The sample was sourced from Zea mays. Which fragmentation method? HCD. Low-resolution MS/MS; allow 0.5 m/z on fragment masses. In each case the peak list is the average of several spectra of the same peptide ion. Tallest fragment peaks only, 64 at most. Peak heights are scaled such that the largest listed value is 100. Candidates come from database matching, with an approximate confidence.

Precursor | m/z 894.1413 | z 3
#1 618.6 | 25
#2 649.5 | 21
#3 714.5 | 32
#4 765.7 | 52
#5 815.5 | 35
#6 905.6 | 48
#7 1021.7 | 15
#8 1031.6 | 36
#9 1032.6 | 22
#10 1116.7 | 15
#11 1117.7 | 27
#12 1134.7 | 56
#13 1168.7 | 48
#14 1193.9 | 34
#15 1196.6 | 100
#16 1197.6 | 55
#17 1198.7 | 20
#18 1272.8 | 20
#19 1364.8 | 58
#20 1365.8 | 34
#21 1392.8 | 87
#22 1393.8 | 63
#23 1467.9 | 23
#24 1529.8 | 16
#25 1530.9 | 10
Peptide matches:
1. QRELGFTFSFPVHQTSISSGTLIK (about even, 60%)
Peak identities: y6 (618.6); b6-NH3 (714.5); b7-NH3 (815.5); y9 (905.6); y11-H2O (1116.7); y11-NH3 (1117.7); y11 (1134.7); b10-NH3 (1196.6); b10-NH3 isotope (1197.6); y14 (1467.9); b13-NH3 (1529.8); b13-NH3 isotope (1530.9)